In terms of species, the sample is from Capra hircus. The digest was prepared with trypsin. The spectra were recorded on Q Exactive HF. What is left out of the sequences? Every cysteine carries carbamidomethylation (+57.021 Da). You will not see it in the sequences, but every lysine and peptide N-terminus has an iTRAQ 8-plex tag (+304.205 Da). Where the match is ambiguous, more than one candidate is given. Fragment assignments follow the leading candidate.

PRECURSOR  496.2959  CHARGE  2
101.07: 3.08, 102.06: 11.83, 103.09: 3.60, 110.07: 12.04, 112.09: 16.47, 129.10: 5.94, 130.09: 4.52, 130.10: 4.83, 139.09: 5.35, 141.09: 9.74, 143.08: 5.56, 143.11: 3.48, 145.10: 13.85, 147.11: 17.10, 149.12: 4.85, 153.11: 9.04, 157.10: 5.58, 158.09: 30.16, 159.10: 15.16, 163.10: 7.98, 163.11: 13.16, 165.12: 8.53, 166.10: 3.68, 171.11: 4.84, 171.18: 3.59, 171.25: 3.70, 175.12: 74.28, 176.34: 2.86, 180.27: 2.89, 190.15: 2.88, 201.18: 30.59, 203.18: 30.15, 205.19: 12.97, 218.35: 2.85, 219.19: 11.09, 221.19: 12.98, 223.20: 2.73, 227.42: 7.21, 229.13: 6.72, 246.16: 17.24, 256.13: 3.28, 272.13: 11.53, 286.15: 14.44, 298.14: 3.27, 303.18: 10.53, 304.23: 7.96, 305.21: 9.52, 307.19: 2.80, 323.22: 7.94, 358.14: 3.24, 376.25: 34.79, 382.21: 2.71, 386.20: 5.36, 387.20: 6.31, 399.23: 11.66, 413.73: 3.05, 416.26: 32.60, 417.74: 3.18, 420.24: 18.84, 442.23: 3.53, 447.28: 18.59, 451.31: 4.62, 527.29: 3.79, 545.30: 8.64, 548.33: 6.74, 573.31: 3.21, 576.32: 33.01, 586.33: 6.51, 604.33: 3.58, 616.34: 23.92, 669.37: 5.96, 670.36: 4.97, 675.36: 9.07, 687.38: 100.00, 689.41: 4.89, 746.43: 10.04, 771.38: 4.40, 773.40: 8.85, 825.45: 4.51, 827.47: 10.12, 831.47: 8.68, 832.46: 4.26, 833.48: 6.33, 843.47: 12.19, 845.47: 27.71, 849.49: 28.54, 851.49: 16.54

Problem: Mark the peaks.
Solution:
175.12  y1
246.16  y2
303.18  y3
416.26  y4
545.30  y5
616.34  y6
376.25  b1
447.28  b2
576.32  b3
689.41  b4
746.43  b5
158.09  y1-17
229.13  y2-17
286.15  y3-17
399.23  y4-17
527.29  y5-18
548.33  a3
102.06  imm(E)
112.09  imm(R-17)

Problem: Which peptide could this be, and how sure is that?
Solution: AAELGAR - very high, 99%

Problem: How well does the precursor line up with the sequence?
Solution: m/z (calc) = 496.2955; error = +0.8 ppm.

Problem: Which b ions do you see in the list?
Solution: b1, b2, b3, b4 and b5.

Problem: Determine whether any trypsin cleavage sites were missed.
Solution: No site was missed.